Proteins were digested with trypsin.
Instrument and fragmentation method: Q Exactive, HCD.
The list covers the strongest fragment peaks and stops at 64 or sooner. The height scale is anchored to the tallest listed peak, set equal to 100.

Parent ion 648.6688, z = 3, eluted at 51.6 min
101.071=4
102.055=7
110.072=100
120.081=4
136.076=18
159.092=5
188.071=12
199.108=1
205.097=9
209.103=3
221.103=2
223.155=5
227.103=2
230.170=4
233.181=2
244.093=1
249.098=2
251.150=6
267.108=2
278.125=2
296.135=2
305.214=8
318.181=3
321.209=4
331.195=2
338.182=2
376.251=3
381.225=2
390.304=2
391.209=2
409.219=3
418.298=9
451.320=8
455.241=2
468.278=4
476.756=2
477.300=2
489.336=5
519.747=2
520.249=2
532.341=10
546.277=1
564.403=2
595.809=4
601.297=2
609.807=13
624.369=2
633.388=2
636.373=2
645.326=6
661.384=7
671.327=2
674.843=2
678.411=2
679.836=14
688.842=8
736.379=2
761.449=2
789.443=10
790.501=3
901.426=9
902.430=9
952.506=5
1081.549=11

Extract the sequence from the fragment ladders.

From precursor m/z 648.6688 and charge 3+, the neutral mass comes to 1942.985 Da.

y series, read from the C-terminus, beginning at water plus a proton (19.018):
y1 205.097: +186.079 = W
y2 318.181: +113.084 = L/I
y3 455.241: +137.060 = H
The whole peptide (MH+) lies 1488.75 above the last y ion, matching a gap of unknown composition

The b ions, taken from the N-terminus, build up from a proton (1.007):
b1 418.298: +417.291 = L/I with the terminal +304.21
b2 532.341: +114.043 = N
b3 661.384: +129.043 = E
b4 789.443: +128.059 = Q
b5 952.506: +163.063 = Y
b6 1081.549: +129.043 = E

From b 1081.549, y 455.241 and the neutral mass: 408.21 = a gap of unknown composition

So far the sequence reads [TMTpro]-LNEQYE<408.21>HLW, with masses in place of the unread parts. Leu and Ile weigh the same, so both are written L.

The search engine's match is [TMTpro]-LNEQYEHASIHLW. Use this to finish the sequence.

408.21 = HASI (calculated 408.212)
Total: 1942.986 Da calculated, 1942.985 Da from the precursor.

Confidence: very high, 99%
Interpreted peaks:
mz,ion
101.071,imm Q
102.055,imm E
110.072,imm H
136.076,imm Y
159.092,imm W
205.097,y1
209.103,internal HA
223.155,internal IH-CO
244.093,internal NE
249.098,internal EH-H2O
251.150,internal IH
267.108,internal EH
278.125,internal HAS-H2O
296.135,internal HAS
305.214,tag ion
318.181,y2
338.182,internal SIH
390.304,a1
409.219,internal HASI
418.298,b1
455.241,y3
532.341,b2
601.297,b7-NH3^2
609.807,b7^2
633.388,a3
645.326,b8^2
661.384,b3
679.836,b9-H2O^2
688.842,b9^2
736.379,b10-H2O^2
761.449,a4
789.443,b4
952.506,b5
1081.549,b6